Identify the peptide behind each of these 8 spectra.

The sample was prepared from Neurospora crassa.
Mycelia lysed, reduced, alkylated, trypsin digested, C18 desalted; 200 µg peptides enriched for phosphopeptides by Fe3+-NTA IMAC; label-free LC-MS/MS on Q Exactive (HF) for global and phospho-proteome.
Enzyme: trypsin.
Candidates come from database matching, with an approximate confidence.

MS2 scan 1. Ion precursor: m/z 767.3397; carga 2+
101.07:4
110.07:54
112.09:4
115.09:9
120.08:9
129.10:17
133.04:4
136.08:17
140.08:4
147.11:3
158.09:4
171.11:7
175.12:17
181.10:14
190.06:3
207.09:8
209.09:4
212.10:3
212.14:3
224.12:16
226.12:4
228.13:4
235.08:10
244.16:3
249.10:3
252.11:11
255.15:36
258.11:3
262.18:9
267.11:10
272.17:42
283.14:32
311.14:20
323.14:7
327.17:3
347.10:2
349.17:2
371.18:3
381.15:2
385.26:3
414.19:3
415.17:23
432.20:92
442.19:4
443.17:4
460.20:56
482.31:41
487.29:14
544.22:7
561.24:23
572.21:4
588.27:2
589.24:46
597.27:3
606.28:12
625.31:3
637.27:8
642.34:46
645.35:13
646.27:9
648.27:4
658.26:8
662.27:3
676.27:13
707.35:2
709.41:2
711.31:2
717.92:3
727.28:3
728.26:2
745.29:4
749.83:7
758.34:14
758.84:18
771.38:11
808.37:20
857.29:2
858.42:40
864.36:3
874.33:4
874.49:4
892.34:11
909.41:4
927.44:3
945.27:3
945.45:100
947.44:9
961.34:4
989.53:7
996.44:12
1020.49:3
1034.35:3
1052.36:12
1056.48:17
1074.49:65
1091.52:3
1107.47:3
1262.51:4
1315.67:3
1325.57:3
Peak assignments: [(175.12, "y1"), (272.17, "y2"), (385.26, "y3"), (482.31, "y4"), (642.34, "y5"), (771.38, "y6"), (858.42, "y7"), (945.45, "y8"), (1074.49, "y9"), (606.28, "y10(2+)"), (1325.57, "y11"), (209.09, "b2"), (323.14, "b3"), (460.20, "b4"), (589.24, "b5"), (676.27, "b6"), (892.34, "b8"), (1052.36, "b9"), (1262.51, "b11"), (158.09, "y1-NH3"), (255.15, "y2-NH3"), (625.31, "y5-NH3"), (927.44, "y8-H2O"), (1056.48, "y9-H2O"), (597.27, "y10-H2O(2+)"), (442.19, "b4-H2O"), (443.17, "b4-NH3"), (572.21, "b5-NH3"), (658.26, "b6-H2O"), (745.29, "b7-H2O"), (874.33, "b8-H2O"), (1034.35, "b9-H2O"), (181.10, "a2"), (432.20, "a4"), (561.24, "a5"), (648.27, "a6"), (758.34, "parent-H2O(2+)"), (758.84, "parent-NH3(2+)"), (212.10, "int. PN"), (224.12, "int. NH-CO"), (249.10, "int. HE-H2O"), (252.11, "int. NH"), (267.11, "int. HE"), (371.18, "int. C(+57.02)PL"), (381.15, "int. NHE"), (101.07, "immonium Q"), (110.07, "immonium H"), (112.09, "immonium R-NH3"), (133.04, "immonium C(cam)")]
Candidate: (-17.03)-QPNHESSEC(+57.02)PLPR 0.99
Precursor error: -1.9 ppm

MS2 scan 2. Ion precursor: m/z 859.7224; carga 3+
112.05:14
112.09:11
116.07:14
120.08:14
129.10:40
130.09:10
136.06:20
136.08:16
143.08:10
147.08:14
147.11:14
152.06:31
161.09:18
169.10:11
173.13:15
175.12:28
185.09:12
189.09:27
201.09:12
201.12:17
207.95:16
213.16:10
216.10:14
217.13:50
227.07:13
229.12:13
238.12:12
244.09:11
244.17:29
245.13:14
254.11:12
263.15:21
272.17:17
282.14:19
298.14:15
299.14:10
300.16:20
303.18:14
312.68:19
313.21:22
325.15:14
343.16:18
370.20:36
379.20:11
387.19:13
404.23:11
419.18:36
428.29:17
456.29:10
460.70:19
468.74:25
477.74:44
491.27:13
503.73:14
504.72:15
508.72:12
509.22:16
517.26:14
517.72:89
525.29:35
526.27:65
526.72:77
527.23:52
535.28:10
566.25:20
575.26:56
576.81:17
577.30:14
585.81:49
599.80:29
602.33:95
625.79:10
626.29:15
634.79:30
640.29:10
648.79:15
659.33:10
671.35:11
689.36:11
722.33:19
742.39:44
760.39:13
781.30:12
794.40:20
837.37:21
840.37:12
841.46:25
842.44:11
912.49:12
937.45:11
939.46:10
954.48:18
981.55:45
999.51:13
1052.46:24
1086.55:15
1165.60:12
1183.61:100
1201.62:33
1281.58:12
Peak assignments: [(175.12, "y1"), (303.18, "y3"), (404.23, "y4"), (602.33, "y6"), (840.37, "y8"), (1281.58, "y13"), (313.21, "b2"), (722.33, "b5"), (837.37, "b6"), (419.18, "b6(2+)"), (1052.46, "b8"), (526.72, "b8(2+)"), (575.26, "b9(2+)"), (648.79, "b10(2+)"), (671.35, "y7-H3PO4"), (742.39, "y8-H3PO4"), (841.46, "y9-H3PO4"), (912.49, "y10-H3PO4"), (999.51, "y11-H3PO4"), (1086.55, "y12-H3PO4"), (1183.61, "y13-H3PO4"), (525.29, "b4-H3PO4"), (263.15, "b4-H3PO4(2+)"), (312.68, "b5-H3PO4(2+)"), (370.20, "b6-H3PO4(2+)"), (460.70, "b7-H2O(2+)"), (954.48, "b8-H3PO4"), (477.74, "b8-H3PO4(2+)"), (517.72, "b8-H2O(2+)"), (526.27, "b9-H3PO4(2+)"), (566.25, "b9-H2O(2+)"), (599.80, "b10-H3PO4(2+)"), (640.29, "b10-NH3(2+)"), (185.09, "int. PS"), (216.10, "int. TN"), (217.13, "int. PF-CO"), (245.13, "int. PF"), (282.14, "int. PTT-H2O"), (300.16, "int. PTT"), (343.16, "int. PSSA"), (112.09, "immonium R-NH3"), (120.08, "immonium F")]
Candidate: RRET(+79.97)VDTNPFPSSAVAS(+79.97)PTTAGR 0.95
Precursor error: +1.2 ppm

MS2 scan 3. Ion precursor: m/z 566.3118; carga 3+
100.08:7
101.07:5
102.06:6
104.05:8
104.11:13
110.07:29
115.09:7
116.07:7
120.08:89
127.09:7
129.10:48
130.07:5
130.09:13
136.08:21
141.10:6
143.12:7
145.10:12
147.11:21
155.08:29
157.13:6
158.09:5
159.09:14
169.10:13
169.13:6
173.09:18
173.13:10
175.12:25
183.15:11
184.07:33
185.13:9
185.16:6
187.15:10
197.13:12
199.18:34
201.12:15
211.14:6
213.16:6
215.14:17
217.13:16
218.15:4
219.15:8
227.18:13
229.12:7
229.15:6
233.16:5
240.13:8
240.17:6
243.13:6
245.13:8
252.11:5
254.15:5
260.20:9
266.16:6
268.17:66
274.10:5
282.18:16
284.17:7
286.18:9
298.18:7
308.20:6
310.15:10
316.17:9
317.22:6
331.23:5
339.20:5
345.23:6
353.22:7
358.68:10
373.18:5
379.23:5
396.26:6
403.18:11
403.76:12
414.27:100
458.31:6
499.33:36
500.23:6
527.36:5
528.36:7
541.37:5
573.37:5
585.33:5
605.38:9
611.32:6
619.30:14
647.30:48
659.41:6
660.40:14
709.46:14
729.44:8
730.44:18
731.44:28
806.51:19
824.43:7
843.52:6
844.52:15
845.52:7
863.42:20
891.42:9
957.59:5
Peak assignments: [(147.11, "y1"), (218.15, "y2"), (331.23, "y3"), (499.33, "y5"), (709.46, "y7"), (806.51, "y8"), (403.76, "y8(2+)"), (403.18, "b3"), (500.23, "b4"), (647.30, "b5"), (891.42, "b7"), (129.10, "y1-H2O"), (130.09, "y1-NH3"), (201.12, "y2-NH3"), (619.30, "a5"), (863.42, "a7"), (282.18, "int. IPA"), (308.20, "int. PPI"), (353.22, "int. PALA"), (379.23, "int. PIPA"), (104.05, "immonium M"), (120.08, "immonium F")]
Candidate: MRDPFPFPPIPALAK 0.99
Precursor error: -2.1 ppm

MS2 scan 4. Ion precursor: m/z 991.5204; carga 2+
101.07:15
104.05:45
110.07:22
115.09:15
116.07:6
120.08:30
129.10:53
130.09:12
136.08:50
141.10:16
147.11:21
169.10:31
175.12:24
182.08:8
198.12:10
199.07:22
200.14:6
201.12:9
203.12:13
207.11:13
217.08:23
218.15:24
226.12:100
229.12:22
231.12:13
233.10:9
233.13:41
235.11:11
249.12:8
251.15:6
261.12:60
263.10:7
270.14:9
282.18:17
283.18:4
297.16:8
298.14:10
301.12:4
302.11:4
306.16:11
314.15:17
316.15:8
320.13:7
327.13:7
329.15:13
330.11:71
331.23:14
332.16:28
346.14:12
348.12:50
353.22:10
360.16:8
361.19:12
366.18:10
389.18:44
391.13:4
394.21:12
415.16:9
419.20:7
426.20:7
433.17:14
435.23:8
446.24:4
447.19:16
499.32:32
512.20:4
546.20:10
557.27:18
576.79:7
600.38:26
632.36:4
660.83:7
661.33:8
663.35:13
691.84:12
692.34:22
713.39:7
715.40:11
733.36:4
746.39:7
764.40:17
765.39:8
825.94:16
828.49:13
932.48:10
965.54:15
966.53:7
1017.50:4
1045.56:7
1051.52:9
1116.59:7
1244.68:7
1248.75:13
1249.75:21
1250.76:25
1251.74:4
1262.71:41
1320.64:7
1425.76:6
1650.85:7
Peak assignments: [(147.11, "y1"), (218.15, "y2"), (331.23, "y3"), (499.32, "y5"), (600.38, "y6"), (715.40, "y7"), (828.49, "y8"), (965.54, "y9"), (1262.71, "y12"), (1425.76, "y13"), (713.39, "y13(2+)"), (825.94, "y15(2+)"), (261.12, "b2"), (332.16, "b3"), (557.27, "b5"), (1017.50, "b9"), (691.84, "b12(2+)"), (129.10, "y1-H2O"), (130.09, "y1-NH3"), (200.14, "y2-H2O"), (201.12, "y2-NH3"), (314.15, "b3-H2O"), (733.36, "b13-H2O(2+)"), (233.13, "a2"), (270.14, "int. TPA"), (282.18, "int. PAL"), (297.16, "int. APQ"), (353.22, "int. PALA"), (366.18, "int. HLD"), (389.18, "int. PQY"), (394.21, "int. PAPQ"), (435.23, "int. PSLH"), (101.07, "immonium Q"), (110.07, "immonium H"), (136.08, "immonium Y")]
Candidate: YPAPQYPSLHLDTPALAK 0.99
Precursor error: -2.4 ppm

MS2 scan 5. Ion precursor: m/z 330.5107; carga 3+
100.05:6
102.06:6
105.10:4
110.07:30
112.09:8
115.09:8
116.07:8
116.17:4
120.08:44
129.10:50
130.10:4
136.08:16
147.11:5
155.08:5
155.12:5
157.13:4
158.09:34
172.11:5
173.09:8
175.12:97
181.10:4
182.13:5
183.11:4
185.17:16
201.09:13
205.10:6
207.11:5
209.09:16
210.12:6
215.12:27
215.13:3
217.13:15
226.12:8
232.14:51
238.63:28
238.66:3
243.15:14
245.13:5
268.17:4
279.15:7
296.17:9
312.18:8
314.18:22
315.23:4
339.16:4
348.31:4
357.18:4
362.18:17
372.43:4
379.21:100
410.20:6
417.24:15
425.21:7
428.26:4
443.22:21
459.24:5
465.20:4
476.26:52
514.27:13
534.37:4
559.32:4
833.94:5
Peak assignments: [(175.12, "y1"), (232.14, "y2"), (379.21, "y3"), (476.26, "y4"), (238.63, "y4(2+)"), (243.15, "b2"), (314.18, "b3"), (443.22, "b4"), (514.27, "b5"), (158.09, "y1-NH3"), (215.12, "y2-NH3"), (362.18, "y3-NH3"), (459.24, "y4-NH3"), (226.12, "b2-NH3"), (296.17, "b3-H2O"), (425.21, "b4-H2O"), (173.09, "int. AE-CO"), (201.09, "int. AE"), (205.10, "int. FG"), (217.13, "int. PF-CO"), (245.13, "int. PF"), (102.06, "immonium E"), (112.09, "immonium R-NH3"), (120.08, "immonium F")]
Candidate: NKAEAPFGR 0.98
Precursor error: +1.3 ppm

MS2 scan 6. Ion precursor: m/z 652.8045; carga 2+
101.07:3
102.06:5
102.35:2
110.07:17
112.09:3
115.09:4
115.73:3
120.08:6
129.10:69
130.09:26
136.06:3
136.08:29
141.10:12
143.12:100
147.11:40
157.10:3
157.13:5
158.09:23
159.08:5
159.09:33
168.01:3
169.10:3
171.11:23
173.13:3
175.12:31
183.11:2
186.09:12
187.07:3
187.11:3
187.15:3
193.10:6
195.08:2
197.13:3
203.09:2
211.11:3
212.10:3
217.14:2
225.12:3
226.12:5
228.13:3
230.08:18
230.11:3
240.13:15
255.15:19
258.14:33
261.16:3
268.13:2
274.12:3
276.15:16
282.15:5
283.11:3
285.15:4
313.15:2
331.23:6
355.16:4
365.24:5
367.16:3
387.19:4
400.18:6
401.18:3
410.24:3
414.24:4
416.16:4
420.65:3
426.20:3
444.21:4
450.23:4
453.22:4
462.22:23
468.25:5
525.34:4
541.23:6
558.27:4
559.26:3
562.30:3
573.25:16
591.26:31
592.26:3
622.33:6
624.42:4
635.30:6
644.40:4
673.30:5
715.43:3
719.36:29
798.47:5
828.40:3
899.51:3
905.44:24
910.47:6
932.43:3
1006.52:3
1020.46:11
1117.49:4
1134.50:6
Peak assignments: [(147.11, "y1"), (276.15, "y2"), (462.22, "y4"), (591.26, "y5"), (719.36, "y6"), (905.44, "y7"), (453.22, "y7(2+)"), (1020.46, "y8"), (1134.50, "y9"), (171.11, "b2"), (285.15, "b3"), (400.18, "b4"), (129.10, "y1-H2O"), (130.09, "y1-NH3"), (258.14, "y2-H2O"), (387.19, "y3-H2O"), (444.21, "y4-H2O"), (573.25, "y5-H2O"), (1117.49, "y9-NH3"), (268.13, "b3-NH3"), (143.12, "a2"), (159.08, "int. EG-CO"), (187.07, "int. EG"), (228.13, "int. LN"), (230.08, "int. ND"), (416.16, "int. NDW"), (102.06, "immonium E"), (159.09, "immonium W")]
Candidate: GLNDWKEGEEK 0.90
Precursor error: -7.7 ppm

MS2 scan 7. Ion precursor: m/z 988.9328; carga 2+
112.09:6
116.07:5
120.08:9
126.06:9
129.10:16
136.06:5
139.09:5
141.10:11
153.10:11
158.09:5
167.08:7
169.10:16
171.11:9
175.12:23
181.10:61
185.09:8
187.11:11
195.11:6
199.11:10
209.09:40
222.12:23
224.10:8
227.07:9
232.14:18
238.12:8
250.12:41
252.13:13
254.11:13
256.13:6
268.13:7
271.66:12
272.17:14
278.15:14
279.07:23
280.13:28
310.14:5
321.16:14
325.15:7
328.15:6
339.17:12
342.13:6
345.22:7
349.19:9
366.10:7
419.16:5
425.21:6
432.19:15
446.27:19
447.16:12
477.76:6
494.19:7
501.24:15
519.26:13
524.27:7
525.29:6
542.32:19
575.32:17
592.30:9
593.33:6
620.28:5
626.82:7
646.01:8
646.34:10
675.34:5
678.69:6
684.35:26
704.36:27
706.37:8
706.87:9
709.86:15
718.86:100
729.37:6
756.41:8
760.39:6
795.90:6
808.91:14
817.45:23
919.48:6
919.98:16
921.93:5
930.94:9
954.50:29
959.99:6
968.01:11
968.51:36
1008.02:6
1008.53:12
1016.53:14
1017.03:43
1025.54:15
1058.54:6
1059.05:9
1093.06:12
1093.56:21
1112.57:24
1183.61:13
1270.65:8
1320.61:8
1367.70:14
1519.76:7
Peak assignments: [(175.12, "y1"), (232.14, "y2"), (345.22, "y3"), (446.27, "y4"), (575.32, "y5"), (704.36, "y6"), (817.45, "y7"), (954.50, "y8"), (1025.54, "y9"), (1112.57, "y10"), (1183.61, "y11"), (592.30, "y11(2+)"), (1270.65, "y12"), (1367.70, "y13"), (684.35, "y13(2+)"), (342.13, "b3"), (158.09, "y1-NH3"), (626.82, "y12-H2O(2+)"), (675.34, "y13-H2O(2+)"), (718.86, "y14-H3PO4(2+)"), (227.07, "b2-H2O"), (238.12, "int. PSA-H2O"), (256.13, "int. PSA"), (112.09, "immonium R-NH3")]
Candidate: (+42.01)-SDPTS(+79.97)PSASAHLEETLGR 0.95
Precursor error: -0.7 ppm

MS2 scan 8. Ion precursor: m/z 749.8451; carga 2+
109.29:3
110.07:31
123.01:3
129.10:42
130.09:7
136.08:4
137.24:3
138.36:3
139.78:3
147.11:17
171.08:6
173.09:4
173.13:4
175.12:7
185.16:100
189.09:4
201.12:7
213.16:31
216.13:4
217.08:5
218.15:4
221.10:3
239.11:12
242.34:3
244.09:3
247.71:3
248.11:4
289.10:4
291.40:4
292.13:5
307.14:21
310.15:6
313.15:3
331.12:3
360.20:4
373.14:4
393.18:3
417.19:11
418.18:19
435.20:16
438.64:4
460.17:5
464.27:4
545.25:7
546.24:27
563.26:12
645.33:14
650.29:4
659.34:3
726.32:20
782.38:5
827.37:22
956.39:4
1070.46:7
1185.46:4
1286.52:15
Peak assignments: [(147.11, "y1"), (307.14, "y2"), (435.20, "y3"), (563.26, "y4"), (726.32, "y5"), (827.37, "y6"), (1070.46, "y8"), (1286.52, "y10"), (213.16, "b2"), (129.10, "y1-H2O"), (130.09, "y1-NH3"), (417.19, "y3-H2O"), (418.18, "y3-NH3"), (545.25, "y4-H2O"), (546.24, "y4-NH3"), (185.16, "a2"), (173.13, "int. VT-CO"), (189.09, "int. TD-CO"), (201.12, "int. VT"), (217.08, "int. TD"), (244.09, "int. NE"), (289.10, "int. QC(+57.02)"), (331.12, "int. TDN"), (460.17, "int. TDNE"), (136.08, "immonium Y")]
Candidate: IVTDNETYQQC(+57.02)K 0.99
Precursor error: -0.9 ppm